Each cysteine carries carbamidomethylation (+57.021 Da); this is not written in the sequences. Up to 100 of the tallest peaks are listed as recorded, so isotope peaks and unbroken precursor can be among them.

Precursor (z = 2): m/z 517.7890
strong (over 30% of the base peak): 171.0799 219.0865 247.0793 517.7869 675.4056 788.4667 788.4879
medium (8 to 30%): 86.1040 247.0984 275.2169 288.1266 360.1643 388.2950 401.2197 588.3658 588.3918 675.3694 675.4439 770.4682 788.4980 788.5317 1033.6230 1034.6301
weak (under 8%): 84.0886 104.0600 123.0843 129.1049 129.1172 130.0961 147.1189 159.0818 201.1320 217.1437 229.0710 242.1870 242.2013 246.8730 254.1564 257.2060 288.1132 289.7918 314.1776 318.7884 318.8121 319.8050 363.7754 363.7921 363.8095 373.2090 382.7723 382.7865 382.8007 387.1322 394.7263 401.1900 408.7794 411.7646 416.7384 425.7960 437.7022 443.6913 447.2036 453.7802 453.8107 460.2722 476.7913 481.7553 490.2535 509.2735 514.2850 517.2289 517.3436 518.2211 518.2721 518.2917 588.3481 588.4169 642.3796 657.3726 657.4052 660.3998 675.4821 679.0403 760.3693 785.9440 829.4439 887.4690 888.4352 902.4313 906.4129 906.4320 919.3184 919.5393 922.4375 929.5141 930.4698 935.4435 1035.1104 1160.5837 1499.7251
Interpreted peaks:
m/z 147.1189: y1 +K
m/z 275.2169: y2 +K
m/z 388.2950: y3 +L
m/z 588.3658: y5 +AE
m/z 675.4056: y6 +S
m/z 788.4879: y7 +L
m/z 919.5393: y8 +M
m/z 460.2722: y8++
m/z 247.0793: b2 +DM
m/z 360.1643: b3 +L
m/z 447.2036: b4 +S
m/z 760.3693: b7 +AEL
m/z 888.4352: b8 +K
m/z 129.1049: y1-H2O
m/z 657.4052: y6-H2O
m/z 770.4682: y7-H2O
m/z 229.0710: b2-H2O
m/z 219.0865: a2
m/z 509.2735: parent-NH3++
m/z 517.7869: parent++
m/z 159.0818: int SA
m/z 242.1870: int LK
m/z 288.1266: int SAE
m/z 314.1776: int AEL
m/z 518.2917: parent++ isotope
Possible sequences:
- DMLSAELKK - almost certain
Theoretical neutral mass: 1033.5478 Da
Intensity explained: 51%
Source protein: TEP1-F (Mug2_1, A0A6A4VBF0)
Residues: 707-715
Observed mass: 1033.563 Da
Order not fixed by the main ion series: A5-E6

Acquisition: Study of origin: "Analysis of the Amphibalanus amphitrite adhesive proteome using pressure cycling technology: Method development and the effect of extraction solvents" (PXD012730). The material is from Amphibalanus amphitrite. Sample conditions: material: adhesive (gummy glue). Protease used: trypsin. Source instrument: TripleTOF 5600.